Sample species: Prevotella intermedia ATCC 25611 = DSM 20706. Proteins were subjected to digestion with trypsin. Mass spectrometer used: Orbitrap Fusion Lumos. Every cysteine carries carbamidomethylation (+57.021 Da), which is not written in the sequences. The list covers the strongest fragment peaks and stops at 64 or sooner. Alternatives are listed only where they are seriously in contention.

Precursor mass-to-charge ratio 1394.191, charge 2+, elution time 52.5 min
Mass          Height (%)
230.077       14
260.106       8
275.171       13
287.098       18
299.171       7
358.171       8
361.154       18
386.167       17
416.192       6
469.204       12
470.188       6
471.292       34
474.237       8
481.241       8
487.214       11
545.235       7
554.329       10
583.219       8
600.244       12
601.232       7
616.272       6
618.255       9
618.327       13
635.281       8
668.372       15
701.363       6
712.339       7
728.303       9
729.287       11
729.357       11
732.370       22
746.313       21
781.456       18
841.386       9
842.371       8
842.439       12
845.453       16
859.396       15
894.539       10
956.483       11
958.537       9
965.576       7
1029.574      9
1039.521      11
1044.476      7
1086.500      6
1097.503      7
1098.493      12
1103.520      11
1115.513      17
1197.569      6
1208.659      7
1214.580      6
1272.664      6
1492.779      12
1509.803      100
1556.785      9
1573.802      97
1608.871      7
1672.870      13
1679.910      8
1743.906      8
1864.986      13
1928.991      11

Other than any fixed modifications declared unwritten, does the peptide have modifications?
Yes. What should be reported: oxidation on M22.

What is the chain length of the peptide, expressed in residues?
27 residues long.

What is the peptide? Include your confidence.
NDGVTMQIGQAVPGFNEALLNM[Oxidation]PVGAK
Estimated probability: 99%
Not ruled out: none

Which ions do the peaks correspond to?
1509.80,y15-CH4SO+
1573.80,y15+
471.29,y5+
732.37,y7+
746.31,b7+
781.46,y8-CH4SO+
361.15,internal-TMQ
287.10,b3+
1115.51,b11+
386.17,b4+
845.45,y8+
668.37,y7-CH4SO+
859.40,b8+
230.08,b2+
1672.87,y16+
618.33,y6+
1864.99,y19-CH4SO+
275.17,y3+
469.20,b5-H2O+
600.24,b6-H2O+
1098.49,b11-NH3+
956.48,y19-NH3++
729.29,b7-NH3+
1928.99,y19+
487.21,b5+
554.33,y6-CH4SO+
894.54,y9-CH4SO+
1556.79,y15-NH3+
728.30,b7-H2O+
618.26,b6+
958.54,y9+
1029.57,y10+
841.39,b8-H2O+
1743.91,y17+
1679.91,y17-CH4SO+
842.37,b8-NH3+
260.11,internal-MQ
358.17,a4+
474.24,internal-TMQI
1608.87,y16-CH4SO+
601.23,b6-NH3+
965.58,y10-CH4SO+
545.24,internal-PGFNE
1208.66,y12-CH4SO+
1044.48,b10+
299.17,internal-QIG
1097.50,b11-H2O+
616.27,internal-PGFNEA
1214.58,b12+
470.19,b5-NH3+
1272.66,y12+
416.19,internal-PGFN
701.36,y13-H2O++

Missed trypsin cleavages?
Missed cleavages: none.

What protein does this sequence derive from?
Peptidyl-prolyl cis-trans isomerase (CUC04_07050, A0A2G9IHC6), residues 223 to 249 (other genes whose proteins hold it: 7).